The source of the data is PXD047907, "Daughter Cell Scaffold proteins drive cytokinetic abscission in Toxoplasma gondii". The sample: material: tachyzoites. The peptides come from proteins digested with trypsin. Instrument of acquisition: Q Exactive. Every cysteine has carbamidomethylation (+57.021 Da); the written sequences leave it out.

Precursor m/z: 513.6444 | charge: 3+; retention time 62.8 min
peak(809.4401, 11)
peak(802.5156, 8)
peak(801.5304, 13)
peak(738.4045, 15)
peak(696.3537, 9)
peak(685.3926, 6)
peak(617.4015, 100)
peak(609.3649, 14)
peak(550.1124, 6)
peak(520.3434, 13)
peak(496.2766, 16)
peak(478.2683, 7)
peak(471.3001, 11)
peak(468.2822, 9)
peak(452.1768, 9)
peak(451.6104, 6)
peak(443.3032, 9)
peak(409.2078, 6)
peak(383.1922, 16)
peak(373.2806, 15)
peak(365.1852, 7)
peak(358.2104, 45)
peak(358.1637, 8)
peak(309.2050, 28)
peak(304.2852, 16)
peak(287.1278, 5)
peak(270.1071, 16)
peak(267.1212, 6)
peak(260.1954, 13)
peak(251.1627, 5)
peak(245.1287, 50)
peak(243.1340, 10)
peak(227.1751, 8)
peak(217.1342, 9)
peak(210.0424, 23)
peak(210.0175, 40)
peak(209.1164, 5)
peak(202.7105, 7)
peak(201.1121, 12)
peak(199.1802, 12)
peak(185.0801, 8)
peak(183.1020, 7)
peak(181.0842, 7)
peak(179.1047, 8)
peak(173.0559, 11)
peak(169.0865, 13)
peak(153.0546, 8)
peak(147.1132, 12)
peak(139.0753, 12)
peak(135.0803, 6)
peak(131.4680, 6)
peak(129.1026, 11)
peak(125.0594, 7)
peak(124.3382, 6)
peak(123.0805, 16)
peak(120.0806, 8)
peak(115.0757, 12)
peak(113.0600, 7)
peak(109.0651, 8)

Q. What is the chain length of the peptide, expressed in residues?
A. Its length is 14 residues.

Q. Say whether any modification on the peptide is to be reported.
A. None.

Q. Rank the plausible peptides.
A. GPDLLLEAIPFILK - 0.99

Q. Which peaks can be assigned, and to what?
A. imm. F 120.0806 | y1-H2O 129.1026 | y1 147.1132 | y2 260.1954 | b3 270.1071 | y5++ 309.2050 | internal IPF 358.2104 | b4-H2O 365.1852 | y3 373.2806 | b4 383.1922 | a5 468.2822 | internal IPFI 471.3001 | b5-H2O 478.2683 | b5 496.2766 | y4 520.3434 | b6 609.3649 | y5 617.4015 | b7 738.4045 | y7 801.5304 | b8 809.4401

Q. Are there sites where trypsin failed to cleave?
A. No missed cleavages.

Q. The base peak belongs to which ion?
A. The ion y5 accounts for m/z 617.4015: the last 5 residues (PFILK), charge 1+.